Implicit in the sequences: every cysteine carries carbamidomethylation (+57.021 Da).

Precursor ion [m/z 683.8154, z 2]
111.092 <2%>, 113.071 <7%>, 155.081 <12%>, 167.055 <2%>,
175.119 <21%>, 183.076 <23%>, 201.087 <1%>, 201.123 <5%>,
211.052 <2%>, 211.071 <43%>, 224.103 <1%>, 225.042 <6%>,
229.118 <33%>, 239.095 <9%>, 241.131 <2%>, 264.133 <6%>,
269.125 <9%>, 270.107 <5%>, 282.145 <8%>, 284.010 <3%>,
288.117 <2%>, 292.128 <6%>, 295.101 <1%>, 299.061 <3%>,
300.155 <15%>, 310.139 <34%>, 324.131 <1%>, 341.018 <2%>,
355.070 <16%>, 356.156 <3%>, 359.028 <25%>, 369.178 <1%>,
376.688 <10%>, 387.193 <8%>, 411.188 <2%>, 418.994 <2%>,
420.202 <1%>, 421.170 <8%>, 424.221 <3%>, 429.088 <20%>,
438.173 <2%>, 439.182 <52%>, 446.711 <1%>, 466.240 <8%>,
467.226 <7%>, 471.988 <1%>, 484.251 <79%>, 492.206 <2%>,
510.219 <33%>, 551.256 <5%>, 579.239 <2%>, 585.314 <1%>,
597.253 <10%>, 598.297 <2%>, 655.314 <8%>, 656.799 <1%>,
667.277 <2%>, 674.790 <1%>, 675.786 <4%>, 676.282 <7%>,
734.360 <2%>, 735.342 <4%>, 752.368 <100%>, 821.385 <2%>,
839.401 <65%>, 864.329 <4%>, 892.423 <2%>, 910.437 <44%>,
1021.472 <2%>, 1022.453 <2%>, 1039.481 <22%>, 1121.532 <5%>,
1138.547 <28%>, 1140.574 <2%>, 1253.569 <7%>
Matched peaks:
175.119: y1 +R
484.251: y4 +PPD
598.297: y5 +N
655.314: y6 +G
752.368: y7 +P
376.688: y7²⁺
839.401: y8 +S
420.202: y8²⁺
910.437: y9 +A
1039.481: y10 +E
1138.547: y11 +V
1253.569: y12 +D
466.240: y4-H2O
467.226: y4-NH3
734.360: y7-H2O
735.342: y7-NH3
821.385: y8-H2O
892.423: y9-H2O
1021.472: y10-H2O
1022.453: y10-NH3
211.071: b2-H2O
310.139: b3-H2O
439.182: b4-H2O
510.219: b5-H2O
597.253: b6-H2O
201.087: a2
300.155: a3
155.081: int(PG)
201.123: int(VE-CO)
229.118: int(VE)
269.125: int(PGN)
270.107: int(EAS-H2O)
288.117: int(EAS)
356.156: int(SPGN)
Best match: (+42.01)-ADVEASPGNPPDR [99%]
Mods: acetylation on the N-terminus; Precursor error: +0.1 ppm; Bond coverage: 10 of 12; Species: Homo sapiens; Precursor neutral mass: 1365.616 Da

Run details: The sample was sourced from Homo sapiens. Protease: trypsin. The method of fragmentation was HCD.